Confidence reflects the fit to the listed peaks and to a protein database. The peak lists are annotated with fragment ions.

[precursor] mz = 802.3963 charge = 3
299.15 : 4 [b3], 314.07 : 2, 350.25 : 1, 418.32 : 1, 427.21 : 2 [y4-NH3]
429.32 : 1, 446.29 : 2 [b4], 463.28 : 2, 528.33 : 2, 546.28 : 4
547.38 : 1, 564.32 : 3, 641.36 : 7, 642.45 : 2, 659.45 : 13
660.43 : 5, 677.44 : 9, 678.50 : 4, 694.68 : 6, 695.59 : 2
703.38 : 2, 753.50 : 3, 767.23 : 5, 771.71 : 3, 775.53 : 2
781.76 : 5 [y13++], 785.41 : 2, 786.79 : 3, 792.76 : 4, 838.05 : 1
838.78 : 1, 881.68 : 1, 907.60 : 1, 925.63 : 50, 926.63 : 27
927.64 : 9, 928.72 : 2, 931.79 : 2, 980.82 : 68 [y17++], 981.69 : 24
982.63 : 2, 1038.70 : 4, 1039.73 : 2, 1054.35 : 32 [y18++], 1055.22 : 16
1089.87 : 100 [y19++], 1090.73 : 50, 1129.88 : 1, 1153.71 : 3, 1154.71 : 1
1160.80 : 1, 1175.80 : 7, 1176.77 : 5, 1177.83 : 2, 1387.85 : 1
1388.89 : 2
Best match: [+57.0215]-GIAFPTSISVNNC[+57.0215]VC[+57.0215]HFSPLK
Est. probability: 65%
Precursor neutral mass: 2404.167 Da

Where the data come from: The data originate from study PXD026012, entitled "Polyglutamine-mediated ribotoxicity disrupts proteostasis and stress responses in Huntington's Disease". Species in the dataset: Homo sapiens and Mus musculus. Recorded for this sample: method: CID, ion trap MS/MS peak list (MaxQuant). The digestion used trypsin. Fragment masses are of low resolution, good to about 0.5 m/z.